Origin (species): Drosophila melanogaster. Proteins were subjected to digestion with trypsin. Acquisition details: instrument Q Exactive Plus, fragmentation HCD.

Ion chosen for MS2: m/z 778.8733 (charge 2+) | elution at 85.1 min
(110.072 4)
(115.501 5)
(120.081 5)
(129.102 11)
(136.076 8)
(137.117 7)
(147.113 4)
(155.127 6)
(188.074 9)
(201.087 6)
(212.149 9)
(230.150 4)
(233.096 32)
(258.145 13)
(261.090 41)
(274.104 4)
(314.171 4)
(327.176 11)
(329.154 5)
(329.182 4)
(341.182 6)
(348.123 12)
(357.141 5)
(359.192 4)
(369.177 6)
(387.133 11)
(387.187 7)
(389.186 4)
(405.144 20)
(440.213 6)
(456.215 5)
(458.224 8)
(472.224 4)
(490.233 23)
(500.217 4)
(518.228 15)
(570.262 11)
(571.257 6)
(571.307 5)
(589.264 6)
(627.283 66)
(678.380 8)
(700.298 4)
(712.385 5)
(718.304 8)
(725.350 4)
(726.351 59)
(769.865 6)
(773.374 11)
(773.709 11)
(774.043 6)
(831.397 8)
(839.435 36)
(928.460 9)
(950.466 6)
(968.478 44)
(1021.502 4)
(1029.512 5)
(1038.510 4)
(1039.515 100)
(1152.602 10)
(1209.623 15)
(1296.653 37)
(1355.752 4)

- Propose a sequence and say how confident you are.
    MESGIAEIVGNEDGK(+8) (prob. 0.99)

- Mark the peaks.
  - 137.117: y1-H2O
- 155.127: y1
- 201.087: int AE
- 212.149: y2
- 233.096: a2
- 258.145: int SGI
- 261.090: b2
- 274.104: int ESG
- 314.171: int IAE
- 327.176: y3
- 329.182: int SGIA
- 348.123: b3
- 387.133: b4-H2O
- 387.187: int ESGI
- 405.144: b4
- 456.215: y4
- 490.233: a5
- 500.217: b5-H2O
- 518.228: b5
- 570.262: y5
- 571.257: b6-H2O
- 589.264: b6
- 627.283: y6
- 700.298: b7-H2O
- 718.304: b7
- 726.351: y7
- 769.865: p-H2O++
- 831.397: b8
- 839.435: y8
- 950.466: y9-H2O
- 968.478: y9
- 1021.502: y10-H2O
- 1039.515: y10
- 1152.602: y11
- 1209.623: y12
- 1296.653: y13

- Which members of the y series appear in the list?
  y1, y2, y3, y4, y5, y6, y7, y8, y9, y10, y11, y12 and y13.

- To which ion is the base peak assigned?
  The ion y10 gives the peak at m/z 1039.515; it corresponds to the last 10 residues (AEIVGNEDGK), charge 1+.